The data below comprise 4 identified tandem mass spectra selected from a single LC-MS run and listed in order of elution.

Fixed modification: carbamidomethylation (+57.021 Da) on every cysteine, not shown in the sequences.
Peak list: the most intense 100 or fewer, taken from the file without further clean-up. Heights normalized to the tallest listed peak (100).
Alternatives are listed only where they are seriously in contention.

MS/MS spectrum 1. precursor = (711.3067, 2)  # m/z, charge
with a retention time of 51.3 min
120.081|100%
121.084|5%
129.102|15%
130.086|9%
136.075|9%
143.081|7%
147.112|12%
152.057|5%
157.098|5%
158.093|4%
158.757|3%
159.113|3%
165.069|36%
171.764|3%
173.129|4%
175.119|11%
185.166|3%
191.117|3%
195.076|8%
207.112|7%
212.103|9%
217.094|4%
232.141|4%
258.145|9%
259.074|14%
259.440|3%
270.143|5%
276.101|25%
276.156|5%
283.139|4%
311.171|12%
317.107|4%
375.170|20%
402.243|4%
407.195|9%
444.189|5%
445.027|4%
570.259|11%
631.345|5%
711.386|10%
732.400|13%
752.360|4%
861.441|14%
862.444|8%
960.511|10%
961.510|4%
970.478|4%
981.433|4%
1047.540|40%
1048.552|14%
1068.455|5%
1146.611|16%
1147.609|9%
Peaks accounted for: 147.112 [y1], 276.156 [y2], 407.195 [y3], 570.259 [y4], 143.081 [b2], 129.102 [y1-18], 130.086 [y1-17], 258.145 [y2-18], 752.360 [y6-64], 981.433 [y8-64], 317.107 [SND internal], 120.081 [Imm-F], 136.075 [Imm-Y], 121.084 [Imm-F iso1]
Sequences that fit:
1. AAFSNDM[Oxidation]VYMEK (confidence 90%)
Modified residues: oxidation on M7
Mass error: -1.0 ppm
Protein: Biotin carboxylase (accC, B4EX26)
Protein positions: 191-202
Likely interfering peptide: M[Oxidation]QVSVETTQGLGR, charge 2, m/z 711.35; its peaks: 175.119 [y1], 232.141 [y2], 276.101 [b2], 375.170 [b3], 402.243 [y4], 732.400 [y7], 861.441 [y8], 960.511 [y9], 1047.540 [y10], 1146.611 [y11]

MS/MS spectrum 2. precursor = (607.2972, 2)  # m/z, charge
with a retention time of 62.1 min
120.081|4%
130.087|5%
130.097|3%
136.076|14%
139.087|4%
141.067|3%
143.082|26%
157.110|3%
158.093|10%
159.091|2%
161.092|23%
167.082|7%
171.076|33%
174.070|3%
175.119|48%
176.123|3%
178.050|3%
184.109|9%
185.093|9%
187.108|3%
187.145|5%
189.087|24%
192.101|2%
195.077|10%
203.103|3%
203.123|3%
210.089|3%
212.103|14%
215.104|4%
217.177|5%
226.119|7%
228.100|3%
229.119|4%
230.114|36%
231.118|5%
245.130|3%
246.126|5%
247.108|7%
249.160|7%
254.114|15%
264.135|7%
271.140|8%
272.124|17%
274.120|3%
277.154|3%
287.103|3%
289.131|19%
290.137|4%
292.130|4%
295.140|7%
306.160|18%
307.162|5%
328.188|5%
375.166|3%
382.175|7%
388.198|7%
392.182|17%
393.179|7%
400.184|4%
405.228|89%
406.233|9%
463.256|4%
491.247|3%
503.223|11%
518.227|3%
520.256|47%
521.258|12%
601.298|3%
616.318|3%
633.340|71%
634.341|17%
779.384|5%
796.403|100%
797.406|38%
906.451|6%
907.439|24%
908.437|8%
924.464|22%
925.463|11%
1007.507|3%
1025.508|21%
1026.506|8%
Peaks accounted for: 175.119 [y1], 306.160 [y2], 405.228 [y3], 520.256 [y4], 633.340 [y5], 796.403 [y6], 924.464 [y7], 1025.508 [y8], 189.087 [b2], 157.110 [y1-18], 158.093 [y1-17], 289.131 [y2-17], 388.198 [y3-17], 616.318 [y5-17], 779.384 [y6-17], 906.451 [y7-18], 907.439 [y7-17], 1007.507 [y8-18], 171.076 [b2-18], 272.124 [b3-18], 400.184 [b4-18], 161.092 [a2], 185.093 [TT-18 internal], 187.108 [DV-28 internal], 203.103 [TT internal], 203.123 [VM-28 internal], 212.103 [TQ-18 internal], 215.104 [DV internal], 229.119 [LD internal], 230.114 [TQ internal], 231.118 [VM internal], 249.160 [YL-28 internal], 264.135 [QY-28 internal], 277.154 [YL internal], 292.130 [QY internal], 328.188 [LDV internal], 375.166 [TQY-18 internal], 392.182 [YLD internal], 393.179 [TQY internal], 491.247 [YLDV internal], 136.076 [Imm-Y], 176.123 [y1 iso1], 290.137 [y2-17 iso1], 307.162 [y2 iso1], 406.233 [y3 iso1], 521.258 [y4 iso1], 634.341 [y5 iso1], 797.406 [y6 iso1], 908.437 [y7-17 iso1], 925.463 [y7 iso1], 1026.506 [y8 iso1]
Sequences that fit:
1. STTQYLDVMR (confidence 99%)
Modified residues: none
Mass error: -0.8 ppm
Protein: Exported protein (PMI1297, B4EVY8)
Protein positions: 410-419

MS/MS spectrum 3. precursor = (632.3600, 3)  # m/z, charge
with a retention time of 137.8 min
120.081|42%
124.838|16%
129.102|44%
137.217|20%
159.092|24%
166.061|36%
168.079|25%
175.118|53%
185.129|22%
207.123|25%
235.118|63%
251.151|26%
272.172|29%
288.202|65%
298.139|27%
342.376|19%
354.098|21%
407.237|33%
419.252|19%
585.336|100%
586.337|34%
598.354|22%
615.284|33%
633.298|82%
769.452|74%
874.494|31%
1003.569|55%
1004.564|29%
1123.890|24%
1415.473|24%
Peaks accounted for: 175.118 [y1], 288.202 [y2], 585.336 [y5], 769.452 [y7], 1003.569 [y9], 407.237 [b4], 874.494 [b8-18], 129.102 [a2], 185.129 [AI internal], 207.123 [PH-28 internal], 235.118 [PH internal], 251.151 [IH internal], 298.139 [PAE internal], 159.092 [Imm-W], 586.337 [y5 iso1], 1004.564 [y9 iso1]
Sequences that fit:
1. GVIHWVSIPHAIPAEIR (confidence 90%)
Modified residues: none
Mass error: +0.2 ppm
Protein: Glutamine--tRNA ligase (glnS, B4EV71)
Protein positions: 455-471

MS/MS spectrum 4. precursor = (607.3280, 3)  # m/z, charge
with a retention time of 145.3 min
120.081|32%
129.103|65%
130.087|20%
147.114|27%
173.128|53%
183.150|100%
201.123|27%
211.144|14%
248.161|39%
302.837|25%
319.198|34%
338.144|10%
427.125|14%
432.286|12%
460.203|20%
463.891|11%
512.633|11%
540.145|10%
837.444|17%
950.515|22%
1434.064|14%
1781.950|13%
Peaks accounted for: 147.114 [y1], 248.161 [y2], 319.198 [y3], 432.286 [y4], 837.444 [y7], 950.515 [y8], 201.123 [b2], 129.103 [y1-18], 130.087 [y1-17], 173.128 [a2], 183.150 [PI-28 internal], 211.144 [PI internal], 460.203 [SDKE internal], 120.081 [Imm-F]
Sequences that fit:
1. ISPISDKEIEEFLATK (confidence 90%)
Modified residues: none
Mass error: +0.4 ppm
Protein: UDP-glucose 6-dehydrogenase (ugd, B4F145)
Protein positions: 42-57

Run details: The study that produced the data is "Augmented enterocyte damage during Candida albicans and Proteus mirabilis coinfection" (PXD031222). Species listed for the study: Candida albicans and Proteus mirabilis HI4320. The protease here was trypsin. Data were collected on Q Exactive HF.